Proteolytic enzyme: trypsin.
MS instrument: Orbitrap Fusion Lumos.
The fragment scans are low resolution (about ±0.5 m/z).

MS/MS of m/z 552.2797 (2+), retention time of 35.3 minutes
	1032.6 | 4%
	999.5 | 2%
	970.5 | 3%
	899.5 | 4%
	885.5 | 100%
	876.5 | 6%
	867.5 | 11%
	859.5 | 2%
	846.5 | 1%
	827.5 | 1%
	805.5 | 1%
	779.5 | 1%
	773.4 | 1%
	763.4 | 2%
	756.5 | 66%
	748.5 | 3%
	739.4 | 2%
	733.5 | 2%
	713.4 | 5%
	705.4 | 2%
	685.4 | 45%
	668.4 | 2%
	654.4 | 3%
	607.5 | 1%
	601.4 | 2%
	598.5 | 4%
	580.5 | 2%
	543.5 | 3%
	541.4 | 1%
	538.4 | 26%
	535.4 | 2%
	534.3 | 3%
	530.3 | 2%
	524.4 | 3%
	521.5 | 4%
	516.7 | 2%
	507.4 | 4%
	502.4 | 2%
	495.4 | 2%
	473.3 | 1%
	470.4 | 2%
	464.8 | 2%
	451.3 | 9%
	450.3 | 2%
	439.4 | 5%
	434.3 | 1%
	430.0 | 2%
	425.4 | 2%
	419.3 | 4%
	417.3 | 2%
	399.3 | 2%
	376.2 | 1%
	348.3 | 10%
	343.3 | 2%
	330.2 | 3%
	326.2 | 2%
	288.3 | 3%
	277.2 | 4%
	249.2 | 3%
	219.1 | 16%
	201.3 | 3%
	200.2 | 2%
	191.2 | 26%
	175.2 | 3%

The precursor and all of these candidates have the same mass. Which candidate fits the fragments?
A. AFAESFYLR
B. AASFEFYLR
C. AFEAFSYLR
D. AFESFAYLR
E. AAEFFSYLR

Choice C (AFEAFSYLR). The matched b and y ions number 11 for A, 6 for B, 13 for C, 9 for D and 9 for E.

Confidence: confident, 99%
Interpreted peaks: 175.2 [y1] | 288.3 [y2] | 451.3 [y3] | 538.4 [y4] | 685.4 [y5] | 343.3 [y5++] | 756.5 [y6] | 885.5 [y7] | 1032.6 [y8] | 219.1 [b2] | 348.3 [b3] | 419.3 [b4] | 668.4 [y5-NH3] | 867.5 [y7-H2O] | 201.3 [b2-H2O] | 330.2 [b3-H2O] | 191.2 [a2]